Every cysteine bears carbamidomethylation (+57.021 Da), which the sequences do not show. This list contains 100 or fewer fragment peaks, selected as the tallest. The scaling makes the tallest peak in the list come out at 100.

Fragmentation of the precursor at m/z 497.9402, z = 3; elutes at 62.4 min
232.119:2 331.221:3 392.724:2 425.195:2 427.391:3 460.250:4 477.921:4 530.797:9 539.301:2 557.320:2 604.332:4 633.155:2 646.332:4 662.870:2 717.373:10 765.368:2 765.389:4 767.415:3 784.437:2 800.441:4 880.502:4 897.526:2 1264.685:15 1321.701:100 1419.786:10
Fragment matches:
y2 331.22
y7^2+ 392.72
y9^2+ 530.80
y4-H2O 539.30
y4 557.32
y10^2+ 604.33
b8 765.39
y7-NH3 767.42
y7 784.44
y8-NH3 880.50
y8 897.53
y11 1264.69
y12 1321.70
Best hit: AVGGFYIGGLPERR (prob. 99%)
Chemical formula: C68H106N20O18
Calculated monoisotopic mass: 1490.7994 Da
Share of listed intensity explained: 76%
Bonds covered: 9 of 13
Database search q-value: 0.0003
From protein: Uncharacterized protein (A0A6M4BD11)

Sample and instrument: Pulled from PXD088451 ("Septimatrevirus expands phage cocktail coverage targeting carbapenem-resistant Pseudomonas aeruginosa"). Proteolytic enzyme: trypsin. Instrument for these spectra: timsTOF HT.